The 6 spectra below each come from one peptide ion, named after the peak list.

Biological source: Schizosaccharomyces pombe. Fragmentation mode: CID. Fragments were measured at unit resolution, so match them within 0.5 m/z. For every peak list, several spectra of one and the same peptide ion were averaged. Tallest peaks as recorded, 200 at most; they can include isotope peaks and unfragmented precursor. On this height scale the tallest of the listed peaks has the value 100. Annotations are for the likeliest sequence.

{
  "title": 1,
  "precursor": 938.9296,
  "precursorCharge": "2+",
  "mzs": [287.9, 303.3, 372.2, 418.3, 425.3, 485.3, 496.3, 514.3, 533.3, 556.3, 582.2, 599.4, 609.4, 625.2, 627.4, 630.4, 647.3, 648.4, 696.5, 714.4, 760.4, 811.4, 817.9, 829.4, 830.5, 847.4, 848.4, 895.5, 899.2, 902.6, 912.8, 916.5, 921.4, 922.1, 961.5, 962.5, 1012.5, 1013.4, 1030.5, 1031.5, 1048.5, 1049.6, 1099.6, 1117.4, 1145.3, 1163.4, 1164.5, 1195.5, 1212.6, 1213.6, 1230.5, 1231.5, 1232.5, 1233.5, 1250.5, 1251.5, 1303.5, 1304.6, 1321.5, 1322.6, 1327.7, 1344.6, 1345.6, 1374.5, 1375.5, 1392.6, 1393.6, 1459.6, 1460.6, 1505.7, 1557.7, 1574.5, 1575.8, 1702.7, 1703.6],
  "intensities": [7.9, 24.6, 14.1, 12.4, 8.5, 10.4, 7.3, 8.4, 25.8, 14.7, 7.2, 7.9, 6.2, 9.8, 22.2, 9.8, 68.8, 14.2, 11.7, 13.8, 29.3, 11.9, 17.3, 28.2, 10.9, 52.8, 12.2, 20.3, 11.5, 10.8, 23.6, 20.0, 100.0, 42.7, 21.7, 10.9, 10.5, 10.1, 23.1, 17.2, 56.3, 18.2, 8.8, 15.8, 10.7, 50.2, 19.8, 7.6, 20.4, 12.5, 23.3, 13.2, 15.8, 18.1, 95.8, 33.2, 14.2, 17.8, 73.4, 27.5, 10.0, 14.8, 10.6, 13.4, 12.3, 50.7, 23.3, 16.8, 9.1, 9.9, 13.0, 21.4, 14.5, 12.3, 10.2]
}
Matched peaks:
mz,ion
303.3,y2 +QR
418.3,y3 +D
533.3,y4 +D
647.3,y5 +N
760.4,y6 +L
847.4,y7 +S
961.5,y8 +N
1048.5,y9 +S
1163.4,y10 +D
582.2,y10^2
1250.5,y11 +S
1321.5,y12 +A
1392.6,y13 +A
1505.7,y14 +I
817.9,y15^2 +E
372.2,b3 +LEE
485.3,b4 +I
556.3,b5 +A
627.4,b6 +A
714.4,b7 +S
829.4,b8 +D
916.5,b9 +S
1030.5,b10 +N
1117.4,b11 +S
1230.5,b12 +L
1344.6,b13 +N
1459.6,b14 +D
1702.7,b16 +DQ
1232.5,y11-H2O
1233.5,y11-NH3
1304.6,y12-NH3
609.4,b6-H2O
811.4,b8-H2O
1012.5,b10-H2O
1099.6,b11-H2O
1212.6,b12-H2O
1327.7,b13-NH3
1557.7,b15-NH3
599.4,a6
648.4,y5 13C
830.5,b8 13C
848.4,y7 13C
962.5,y8 13C
1049.6,y9 13C
1164.5,y10 13C
1231.5,b12 13C
1251.5,y11 13C
1322.6,y12 13C
1345.6,b13 13C
1393.6,y13 13C
1460.6,b14 13C
1703.6,b16 13C
First choice: LEEIAASDSNSLNDDQR
Probability: 99%

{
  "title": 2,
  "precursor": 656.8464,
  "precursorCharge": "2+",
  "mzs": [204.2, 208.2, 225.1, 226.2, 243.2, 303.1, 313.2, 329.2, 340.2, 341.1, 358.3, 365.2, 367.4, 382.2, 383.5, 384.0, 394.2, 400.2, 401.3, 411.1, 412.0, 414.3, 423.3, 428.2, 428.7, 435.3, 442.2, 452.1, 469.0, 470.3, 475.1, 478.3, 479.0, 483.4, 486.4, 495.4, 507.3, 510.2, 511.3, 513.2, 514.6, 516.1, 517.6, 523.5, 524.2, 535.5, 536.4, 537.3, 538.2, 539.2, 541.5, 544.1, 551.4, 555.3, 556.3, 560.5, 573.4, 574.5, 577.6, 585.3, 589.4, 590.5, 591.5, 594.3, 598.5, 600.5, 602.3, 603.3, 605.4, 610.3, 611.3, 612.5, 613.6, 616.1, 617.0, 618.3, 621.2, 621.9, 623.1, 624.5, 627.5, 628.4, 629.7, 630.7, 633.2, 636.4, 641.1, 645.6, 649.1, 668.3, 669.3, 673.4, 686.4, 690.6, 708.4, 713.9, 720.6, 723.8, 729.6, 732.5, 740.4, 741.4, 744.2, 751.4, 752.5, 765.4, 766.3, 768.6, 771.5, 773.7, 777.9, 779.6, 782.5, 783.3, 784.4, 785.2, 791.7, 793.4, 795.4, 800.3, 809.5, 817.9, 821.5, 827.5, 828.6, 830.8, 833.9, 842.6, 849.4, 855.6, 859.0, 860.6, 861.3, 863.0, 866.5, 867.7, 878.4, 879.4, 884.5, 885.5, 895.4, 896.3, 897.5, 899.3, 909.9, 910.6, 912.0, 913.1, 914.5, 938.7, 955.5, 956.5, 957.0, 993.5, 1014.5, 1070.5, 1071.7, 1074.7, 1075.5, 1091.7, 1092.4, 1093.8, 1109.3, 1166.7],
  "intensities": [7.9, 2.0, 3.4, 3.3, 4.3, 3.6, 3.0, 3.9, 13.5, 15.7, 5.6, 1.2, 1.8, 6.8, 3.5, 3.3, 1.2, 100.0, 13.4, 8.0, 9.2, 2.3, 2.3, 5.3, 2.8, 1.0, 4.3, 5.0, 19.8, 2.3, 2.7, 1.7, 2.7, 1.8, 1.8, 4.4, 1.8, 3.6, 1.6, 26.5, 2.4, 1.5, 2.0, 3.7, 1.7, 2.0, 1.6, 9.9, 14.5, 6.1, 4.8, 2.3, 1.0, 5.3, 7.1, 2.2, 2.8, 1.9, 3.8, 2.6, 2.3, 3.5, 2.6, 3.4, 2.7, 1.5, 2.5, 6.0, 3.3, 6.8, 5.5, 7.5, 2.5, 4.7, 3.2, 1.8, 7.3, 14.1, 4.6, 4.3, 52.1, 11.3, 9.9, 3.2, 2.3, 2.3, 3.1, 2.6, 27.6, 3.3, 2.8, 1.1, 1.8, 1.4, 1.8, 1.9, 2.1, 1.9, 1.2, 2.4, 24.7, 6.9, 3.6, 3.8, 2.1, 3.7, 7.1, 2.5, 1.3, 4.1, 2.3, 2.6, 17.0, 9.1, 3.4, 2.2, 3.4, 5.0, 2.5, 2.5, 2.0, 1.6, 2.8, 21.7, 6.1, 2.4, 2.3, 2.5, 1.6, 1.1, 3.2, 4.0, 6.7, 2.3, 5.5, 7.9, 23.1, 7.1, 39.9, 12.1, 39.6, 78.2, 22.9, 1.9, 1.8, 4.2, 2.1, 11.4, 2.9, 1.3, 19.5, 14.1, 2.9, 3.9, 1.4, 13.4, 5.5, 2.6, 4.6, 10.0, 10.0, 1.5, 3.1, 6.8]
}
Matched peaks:
mz,ion
303.1,y3 +VGK
400.2,y4 +P
513.2,y5 +L
627.5,y6 +N
740.4,y7 +I
827.5,y8 +S
884.5,y9 +G
955.5,y10 +A
1070.5,y11 +D
800.3,b8
382.2,y4-H2O
610.3,y6-NH3
866.5,y9-H2O
225.1,b2-H2O
340.2,b3-H2O
341.1,b3-NH3
411.1,b4-H2O
412.0,b4-NH3
668.3,b7-H2O
895.4,b9-H2O
896.3,b9-NH3
1092.4,b11-NH3
401.3,y4 13C
628.4,y6 13C
741.4,y7 13C
828.6,y8 13C
885.5,y9 13C
956.5,y10 13C
1071.7,y11 13C
First choice: QNDAGSINLPVGK
Probability: 99%

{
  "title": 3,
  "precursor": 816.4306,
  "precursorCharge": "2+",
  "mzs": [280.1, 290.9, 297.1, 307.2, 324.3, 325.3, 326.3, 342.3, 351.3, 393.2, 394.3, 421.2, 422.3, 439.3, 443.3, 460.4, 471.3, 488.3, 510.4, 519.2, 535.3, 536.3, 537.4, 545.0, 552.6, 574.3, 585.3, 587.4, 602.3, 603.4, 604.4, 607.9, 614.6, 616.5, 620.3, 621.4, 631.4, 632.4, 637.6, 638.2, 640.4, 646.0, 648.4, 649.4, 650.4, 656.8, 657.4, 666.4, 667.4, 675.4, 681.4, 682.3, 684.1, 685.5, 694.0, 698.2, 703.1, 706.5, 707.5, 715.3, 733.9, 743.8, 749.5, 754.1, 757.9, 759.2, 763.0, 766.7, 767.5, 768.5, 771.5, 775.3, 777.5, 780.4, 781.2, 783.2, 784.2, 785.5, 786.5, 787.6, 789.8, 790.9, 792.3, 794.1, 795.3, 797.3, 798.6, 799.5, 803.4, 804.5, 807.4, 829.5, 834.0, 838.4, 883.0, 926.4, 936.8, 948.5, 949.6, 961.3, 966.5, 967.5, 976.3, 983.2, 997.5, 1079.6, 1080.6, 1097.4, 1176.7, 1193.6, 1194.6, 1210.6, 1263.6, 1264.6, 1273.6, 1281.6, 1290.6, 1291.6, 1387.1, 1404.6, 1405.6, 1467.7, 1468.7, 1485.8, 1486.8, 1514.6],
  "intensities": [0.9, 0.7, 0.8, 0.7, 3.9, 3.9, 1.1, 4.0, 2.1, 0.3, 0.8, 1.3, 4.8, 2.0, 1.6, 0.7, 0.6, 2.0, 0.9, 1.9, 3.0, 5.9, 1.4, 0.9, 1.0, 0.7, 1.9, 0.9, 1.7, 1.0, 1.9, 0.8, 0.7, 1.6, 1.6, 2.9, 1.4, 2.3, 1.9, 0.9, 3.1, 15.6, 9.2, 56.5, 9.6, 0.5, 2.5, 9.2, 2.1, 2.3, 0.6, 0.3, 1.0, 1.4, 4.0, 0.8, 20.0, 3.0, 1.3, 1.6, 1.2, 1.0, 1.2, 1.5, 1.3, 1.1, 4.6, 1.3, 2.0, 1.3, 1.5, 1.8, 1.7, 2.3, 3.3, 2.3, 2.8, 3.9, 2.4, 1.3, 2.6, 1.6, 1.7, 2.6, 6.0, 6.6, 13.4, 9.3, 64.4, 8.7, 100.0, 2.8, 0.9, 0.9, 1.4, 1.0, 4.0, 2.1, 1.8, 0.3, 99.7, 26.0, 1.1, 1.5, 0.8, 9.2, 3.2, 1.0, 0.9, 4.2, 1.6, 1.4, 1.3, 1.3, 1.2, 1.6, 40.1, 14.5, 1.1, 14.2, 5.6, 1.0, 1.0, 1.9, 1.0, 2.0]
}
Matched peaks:
mz,ion
351.3,y3 +GFK
649.4,y6 +NIA
706.5,y7 +G
803.4,y8 +P
966.5,y9 +Y
1079.6,y10 +I
1290.6,y12 +PN
646.0,y12^2
1404.6,y13 +N
703.1,y13^2
342.3,b3 +QVN
439.3,b4 +P
666.4,b6 +NI
829.5,b7 +Y
632.4,y6-NH3
785.5,y8-H2O
948.5,y9-H2O
324.3,b3-H2O
536.3,b5-NH3
648.4,b6-H2O
807.4,prec-H2O^2
537.4,b5-NH3 13C
650.4,y6 13C
667.4,b6 13C
707.5,y7 13C
804.5,y8 13C
967.5,y9 13C
1291.6,y12 13C
1405.6,y13 13C
First choice: QVNPNIYPGNIAGFK
Probability: 99%

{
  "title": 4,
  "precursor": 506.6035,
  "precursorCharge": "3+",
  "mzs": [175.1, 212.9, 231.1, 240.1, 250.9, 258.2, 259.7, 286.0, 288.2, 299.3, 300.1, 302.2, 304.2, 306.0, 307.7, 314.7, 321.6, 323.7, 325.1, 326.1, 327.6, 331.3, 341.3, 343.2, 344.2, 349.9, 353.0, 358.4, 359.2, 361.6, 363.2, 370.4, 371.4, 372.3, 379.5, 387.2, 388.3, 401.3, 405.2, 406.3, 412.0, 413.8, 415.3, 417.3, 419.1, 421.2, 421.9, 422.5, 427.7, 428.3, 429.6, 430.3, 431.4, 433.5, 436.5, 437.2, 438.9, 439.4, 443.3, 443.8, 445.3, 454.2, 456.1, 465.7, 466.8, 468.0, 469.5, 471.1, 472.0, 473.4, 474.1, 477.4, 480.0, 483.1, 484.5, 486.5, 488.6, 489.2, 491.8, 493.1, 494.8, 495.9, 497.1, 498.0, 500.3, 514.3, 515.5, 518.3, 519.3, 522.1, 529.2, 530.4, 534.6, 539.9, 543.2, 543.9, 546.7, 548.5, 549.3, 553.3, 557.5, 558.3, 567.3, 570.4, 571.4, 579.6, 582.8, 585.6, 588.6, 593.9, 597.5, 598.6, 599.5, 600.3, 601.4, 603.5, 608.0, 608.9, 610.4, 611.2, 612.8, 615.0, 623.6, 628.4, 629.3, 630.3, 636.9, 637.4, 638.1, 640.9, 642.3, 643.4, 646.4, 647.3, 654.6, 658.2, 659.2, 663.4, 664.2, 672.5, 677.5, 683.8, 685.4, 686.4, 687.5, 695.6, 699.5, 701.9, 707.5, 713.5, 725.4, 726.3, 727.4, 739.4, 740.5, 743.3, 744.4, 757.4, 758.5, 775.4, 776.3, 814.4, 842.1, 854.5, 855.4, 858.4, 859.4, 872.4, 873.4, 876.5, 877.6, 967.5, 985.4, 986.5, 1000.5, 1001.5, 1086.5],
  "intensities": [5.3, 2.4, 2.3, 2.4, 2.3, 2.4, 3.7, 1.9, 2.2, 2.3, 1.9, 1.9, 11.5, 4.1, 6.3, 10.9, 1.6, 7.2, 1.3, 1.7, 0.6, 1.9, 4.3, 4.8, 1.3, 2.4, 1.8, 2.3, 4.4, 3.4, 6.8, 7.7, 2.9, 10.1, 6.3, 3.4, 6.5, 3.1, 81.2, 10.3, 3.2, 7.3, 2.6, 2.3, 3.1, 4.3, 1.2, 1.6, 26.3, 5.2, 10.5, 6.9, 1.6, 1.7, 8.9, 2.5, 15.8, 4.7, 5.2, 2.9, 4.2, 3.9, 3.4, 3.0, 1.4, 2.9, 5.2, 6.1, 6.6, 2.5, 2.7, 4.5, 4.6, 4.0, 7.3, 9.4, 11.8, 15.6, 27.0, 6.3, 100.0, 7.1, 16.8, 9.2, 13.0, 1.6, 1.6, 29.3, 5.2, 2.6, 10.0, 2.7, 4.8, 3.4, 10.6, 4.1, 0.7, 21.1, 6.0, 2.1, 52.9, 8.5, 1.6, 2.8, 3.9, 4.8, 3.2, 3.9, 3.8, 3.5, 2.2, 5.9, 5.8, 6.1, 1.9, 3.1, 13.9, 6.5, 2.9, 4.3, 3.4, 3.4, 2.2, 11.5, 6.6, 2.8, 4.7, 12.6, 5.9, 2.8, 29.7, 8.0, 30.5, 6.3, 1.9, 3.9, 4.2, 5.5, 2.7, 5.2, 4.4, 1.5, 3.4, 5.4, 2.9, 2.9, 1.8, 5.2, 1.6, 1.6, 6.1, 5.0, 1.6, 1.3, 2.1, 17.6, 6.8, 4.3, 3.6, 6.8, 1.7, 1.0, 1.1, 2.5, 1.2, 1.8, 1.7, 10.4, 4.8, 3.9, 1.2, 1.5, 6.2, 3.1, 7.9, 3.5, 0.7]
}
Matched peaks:
mz,ion
175.1,y1 +R
304.2,y2 +E
405.2,y3 +T
518.3,y4 +L
646.4,y5 +Q
775.4,y6 +E
876.5,y7 +T
438.9,y7^2
494.8,y8^2 +L
343.2,b3 +KVD
529.2,b4 +W
642.3,b5 +L
743.3,b6 +T
372.3,b6^2
872.4,b7 +E
1000.5,b8 +Q
557.5,b9^2 +L
608.0,b10^2 +T
500.3,y4-H2O
628.4,y5-H2O
486.5,y8-H2O^2
427.7,b7-H2O^2
491.8,b8-H2O^2
548.5,b9-H2O^2
406.3,y3 13C
519.3,y4 13C
643.4,b5 13C
647.3,y5 13C
744.4,b6 13C
776.3,y6 13C
873.4,b7 13C
877.6,y7 13C
1001.5,b8 13C
First choice: KVDWLTEQLTER
Probability: 99%

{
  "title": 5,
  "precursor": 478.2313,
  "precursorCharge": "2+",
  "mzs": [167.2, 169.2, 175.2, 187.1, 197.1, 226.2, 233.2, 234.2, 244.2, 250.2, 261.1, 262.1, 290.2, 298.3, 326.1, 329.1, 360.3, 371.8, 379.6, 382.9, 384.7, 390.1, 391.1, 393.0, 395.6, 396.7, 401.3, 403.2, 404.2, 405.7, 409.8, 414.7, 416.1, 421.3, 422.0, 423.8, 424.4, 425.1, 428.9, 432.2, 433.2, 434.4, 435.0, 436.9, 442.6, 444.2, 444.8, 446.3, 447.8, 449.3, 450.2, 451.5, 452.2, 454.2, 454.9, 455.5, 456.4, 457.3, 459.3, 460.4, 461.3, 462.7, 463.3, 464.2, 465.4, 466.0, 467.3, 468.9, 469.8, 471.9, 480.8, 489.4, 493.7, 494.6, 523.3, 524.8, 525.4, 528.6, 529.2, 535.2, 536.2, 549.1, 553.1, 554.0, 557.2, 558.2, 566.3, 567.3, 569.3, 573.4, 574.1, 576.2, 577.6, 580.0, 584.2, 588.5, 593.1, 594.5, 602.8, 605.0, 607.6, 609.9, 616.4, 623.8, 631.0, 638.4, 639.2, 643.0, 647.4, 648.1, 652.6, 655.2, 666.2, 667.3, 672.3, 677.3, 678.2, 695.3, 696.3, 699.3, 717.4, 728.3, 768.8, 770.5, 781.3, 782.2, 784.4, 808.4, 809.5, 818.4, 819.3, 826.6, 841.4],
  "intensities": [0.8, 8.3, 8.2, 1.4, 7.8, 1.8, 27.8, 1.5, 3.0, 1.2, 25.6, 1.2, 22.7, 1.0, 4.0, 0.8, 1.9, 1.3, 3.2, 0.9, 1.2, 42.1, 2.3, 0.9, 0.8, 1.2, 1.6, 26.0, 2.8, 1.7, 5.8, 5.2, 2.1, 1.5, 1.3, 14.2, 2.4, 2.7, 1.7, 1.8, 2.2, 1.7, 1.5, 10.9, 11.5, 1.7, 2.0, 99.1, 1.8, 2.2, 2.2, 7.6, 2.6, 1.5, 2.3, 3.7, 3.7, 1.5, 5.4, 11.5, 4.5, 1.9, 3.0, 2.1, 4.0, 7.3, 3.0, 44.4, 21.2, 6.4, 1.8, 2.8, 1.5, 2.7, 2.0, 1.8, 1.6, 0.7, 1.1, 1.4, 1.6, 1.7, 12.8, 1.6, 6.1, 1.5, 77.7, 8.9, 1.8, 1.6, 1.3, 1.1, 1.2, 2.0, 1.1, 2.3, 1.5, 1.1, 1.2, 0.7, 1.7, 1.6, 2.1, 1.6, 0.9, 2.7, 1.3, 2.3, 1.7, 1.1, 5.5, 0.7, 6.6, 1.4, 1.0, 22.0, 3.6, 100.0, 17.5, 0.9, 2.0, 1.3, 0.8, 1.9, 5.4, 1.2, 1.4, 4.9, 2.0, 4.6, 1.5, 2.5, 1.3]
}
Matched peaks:
mz,ion
175.2,y1 +R
290.2,y2 +D
403.2,y3 +I
566.3,y4 +Y
695.3,y5 +E
808.4,y6 +L
261.1,b2 +M(ox)L
390.1,b3 +E
553.1,b4 +Y
666.2,b5 +I
781.3,b6 +D
677.3,y5-H2O
233.2,a2
468.9,prec-H2O^2
391.1,b3 13C
404.2,y3 13C
554.0,b4 13C
567.3,y4 13C
667.3,b5 13C
696.3,y5 13C
782.2,b6 13C
809.5,y6 13C
First choice: M(ox)LEYIDR
Probability: 99%

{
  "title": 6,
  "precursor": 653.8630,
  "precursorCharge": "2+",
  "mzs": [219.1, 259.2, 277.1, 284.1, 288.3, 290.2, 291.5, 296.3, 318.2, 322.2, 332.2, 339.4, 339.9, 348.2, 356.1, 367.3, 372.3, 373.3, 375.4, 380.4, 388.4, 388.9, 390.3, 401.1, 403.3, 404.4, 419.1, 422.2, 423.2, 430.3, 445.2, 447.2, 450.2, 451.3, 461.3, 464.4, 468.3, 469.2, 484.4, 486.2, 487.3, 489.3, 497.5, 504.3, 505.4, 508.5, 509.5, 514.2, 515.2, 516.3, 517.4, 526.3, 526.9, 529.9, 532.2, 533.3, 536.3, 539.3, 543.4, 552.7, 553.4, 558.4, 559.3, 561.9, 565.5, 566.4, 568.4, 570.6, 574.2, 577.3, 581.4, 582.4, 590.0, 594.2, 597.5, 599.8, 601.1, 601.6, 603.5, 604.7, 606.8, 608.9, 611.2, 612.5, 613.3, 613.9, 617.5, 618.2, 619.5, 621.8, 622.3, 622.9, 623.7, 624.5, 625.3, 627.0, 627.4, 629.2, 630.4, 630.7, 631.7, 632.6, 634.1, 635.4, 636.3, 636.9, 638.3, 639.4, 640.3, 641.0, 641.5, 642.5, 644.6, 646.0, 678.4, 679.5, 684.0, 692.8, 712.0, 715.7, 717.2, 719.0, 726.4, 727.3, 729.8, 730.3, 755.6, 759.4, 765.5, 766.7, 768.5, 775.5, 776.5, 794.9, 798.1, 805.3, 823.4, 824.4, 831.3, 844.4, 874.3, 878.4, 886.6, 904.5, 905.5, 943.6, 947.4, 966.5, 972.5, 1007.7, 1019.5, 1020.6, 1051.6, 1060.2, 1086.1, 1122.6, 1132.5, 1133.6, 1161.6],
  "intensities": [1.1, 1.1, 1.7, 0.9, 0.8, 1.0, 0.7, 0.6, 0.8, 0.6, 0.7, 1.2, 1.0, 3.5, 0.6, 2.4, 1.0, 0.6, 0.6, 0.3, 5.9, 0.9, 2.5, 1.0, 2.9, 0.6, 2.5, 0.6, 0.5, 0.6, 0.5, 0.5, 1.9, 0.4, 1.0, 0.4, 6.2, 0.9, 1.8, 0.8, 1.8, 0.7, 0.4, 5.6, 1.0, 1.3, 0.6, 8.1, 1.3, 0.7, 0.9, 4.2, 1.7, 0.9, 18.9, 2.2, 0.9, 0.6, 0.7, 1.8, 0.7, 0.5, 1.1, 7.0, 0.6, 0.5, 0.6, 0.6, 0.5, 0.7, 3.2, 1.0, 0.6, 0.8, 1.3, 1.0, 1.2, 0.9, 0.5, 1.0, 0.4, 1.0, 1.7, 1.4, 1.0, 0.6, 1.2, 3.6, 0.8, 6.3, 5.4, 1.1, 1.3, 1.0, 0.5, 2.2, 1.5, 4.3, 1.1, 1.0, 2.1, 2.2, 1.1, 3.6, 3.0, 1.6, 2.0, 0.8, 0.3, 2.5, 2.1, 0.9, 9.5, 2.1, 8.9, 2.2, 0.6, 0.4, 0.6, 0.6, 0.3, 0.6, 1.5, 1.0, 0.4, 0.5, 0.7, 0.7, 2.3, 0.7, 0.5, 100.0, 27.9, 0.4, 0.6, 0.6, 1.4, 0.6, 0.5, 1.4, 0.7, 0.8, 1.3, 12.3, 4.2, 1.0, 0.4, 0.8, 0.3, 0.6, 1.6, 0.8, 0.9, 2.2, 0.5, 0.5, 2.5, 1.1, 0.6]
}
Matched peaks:
mz,ion
581.4,y5
678.4,y6 +P
775.5,y7 +P
388.4,y7^2
904.5,y8 +E
526.3,y9^2 +M(ox)
561.9,y10^2 +A
403.3,b4
532.2,b5 +E
629.2,b6 +P
1132.5,b11
514.2,b5-H2O
504.3,a5
644.6,prec-H2O^2
404.4,b4 13C
515.2,b5-H2O 13C
533.3,b5 13C
582.4,y5 13C
679.5,y6 13C
776.5,y7 13C
905.5,y8 13C
1133.6,b11 13C
First choice: LAAM(ox)EPPPPVLR
Probability: 99%